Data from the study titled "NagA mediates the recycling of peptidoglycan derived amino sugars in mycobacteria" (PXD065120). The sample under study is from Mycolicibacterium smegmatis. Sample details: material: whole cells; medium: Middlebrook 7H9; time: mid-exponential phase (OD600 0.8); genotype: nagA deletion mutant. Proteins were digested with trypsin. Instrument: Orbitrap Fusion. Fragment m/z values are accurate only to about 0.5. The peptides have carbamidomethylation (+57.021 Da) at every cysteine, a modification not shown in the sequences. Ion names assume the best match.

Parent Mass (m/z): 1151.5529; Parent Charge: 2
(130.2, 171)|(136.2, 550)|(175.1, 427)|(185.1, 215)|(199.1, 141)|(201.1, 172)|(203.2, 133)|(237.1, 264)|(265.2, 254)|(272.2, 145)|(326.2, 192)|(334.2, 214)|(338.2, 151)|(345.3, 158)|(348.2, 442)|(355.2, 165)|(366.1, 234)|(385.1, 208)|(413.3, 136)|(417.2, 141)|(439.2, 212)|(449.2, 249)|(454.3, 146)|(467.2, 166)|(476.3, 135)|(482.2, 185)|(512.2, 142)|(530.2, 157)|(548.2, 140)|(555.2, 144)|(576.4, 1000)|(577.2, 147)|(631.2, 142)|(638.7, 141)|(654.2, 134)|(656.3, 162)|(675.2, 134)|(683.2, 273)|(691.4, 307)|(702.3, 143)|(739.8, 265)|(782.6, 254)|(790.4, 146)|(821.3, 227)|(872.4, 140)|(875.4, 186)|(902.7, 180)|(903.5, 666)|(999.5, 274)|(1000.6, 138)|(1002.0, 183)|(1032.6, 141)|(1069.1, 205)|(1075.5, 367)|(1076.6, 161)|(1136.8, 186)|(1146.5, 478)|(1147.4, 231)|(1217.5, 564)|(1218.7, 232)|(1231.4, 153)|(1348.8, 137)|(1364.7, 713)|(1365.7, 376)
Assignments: 439.2 [y3 +TYR] | 576.4 [y4 +H] | 691.4 [y5 +D] | 790.4 [y6 +V] | 903.5 [y7 +L] | 1075.5 [y9 +GD] | 1146.5 [y10 +A] | 1217.5 [y11 +A] | 1364.7 [y12 +F] | 203.2 [b2 +TT] | 366.1 [b3 +Y] | 467.2 [b4 +T] | 185.1 [b2-H2O] | 348.2 [b3-H2O] | 449.2 [b4-H2O] | 175.1 [y1 or a2] | 338.2 [y2 or a3] | 136.2 [imm. Y] | 577.2 [y4 iso1] | 1076.6 [y9 iso1] | 1147.4 [y10 iso1] | 1218.7 [y11 iso1] | 1365.7 [y12 iso1]
What it could be: {"TTYTSLDGVFAAGDLVDHTYR": "confident, 99%"}
Calculated mass: 2301.0913 Da
Intensity explained: 53%
Cleavages seen: 12 of 20
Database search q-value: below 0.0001
Observed mass: 2301.091 Da
Order not shown by the fragments: S5-V9, G13-D14, T19-R21